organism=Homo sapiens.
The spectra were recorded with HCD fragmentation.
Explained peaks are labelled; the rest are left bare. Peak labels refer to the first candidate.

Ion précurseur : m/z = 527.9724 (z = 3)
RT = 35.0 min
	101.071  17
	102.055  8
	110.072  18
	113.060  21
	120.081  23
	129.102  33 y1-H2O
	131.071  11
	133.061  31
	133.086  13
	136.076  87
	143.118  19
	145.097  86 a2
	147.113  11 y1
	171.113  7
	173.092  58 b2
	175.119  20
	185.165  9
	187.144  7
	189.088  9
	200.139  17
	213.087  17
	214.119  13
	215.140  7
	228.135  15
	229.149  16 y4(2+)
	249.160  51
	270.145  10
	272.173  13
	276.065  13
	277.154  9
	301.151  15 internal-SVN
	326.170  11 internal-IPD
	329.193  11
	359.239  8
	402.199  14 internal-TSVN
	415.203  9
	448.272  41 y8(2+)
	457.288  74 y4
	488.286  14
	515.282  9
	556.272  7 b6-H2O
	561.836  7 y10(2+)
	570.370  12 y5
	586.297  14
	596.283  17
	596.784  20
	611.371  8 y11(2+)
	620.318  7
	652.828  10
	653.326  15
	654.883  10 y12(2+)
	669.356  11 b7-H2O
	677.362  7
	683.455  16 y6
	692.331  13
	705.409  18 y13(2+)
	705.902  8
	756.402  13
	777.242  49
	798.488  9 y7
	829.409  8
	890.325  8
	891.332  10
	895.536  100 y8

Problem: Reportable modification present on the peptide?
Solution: No, nothing to report.

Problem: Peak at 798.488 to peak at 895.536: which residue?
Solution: Delta = 97.048; match: proline (P) (residue mass 97.053).

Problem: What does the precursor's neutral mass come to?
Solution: 1580.895 Da, the result of (m/z minus 1.00728) times 3.

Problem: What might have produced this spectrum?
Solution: TATSVNIPDLLPGRK, probability 99%

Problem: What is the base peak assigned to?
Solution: m/z: 895.536 | Ion: y8 | Description: the last 8 residues (PDLLPGRK), charge 1+

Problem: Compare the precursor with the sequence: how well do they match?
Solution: That is an error of +4.3 ppm, since the calculated m/z is 527.9701.

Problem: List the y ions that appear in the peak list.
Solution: y1, y4, y5, y6, y7, y8, y10, y11, y12 and y13.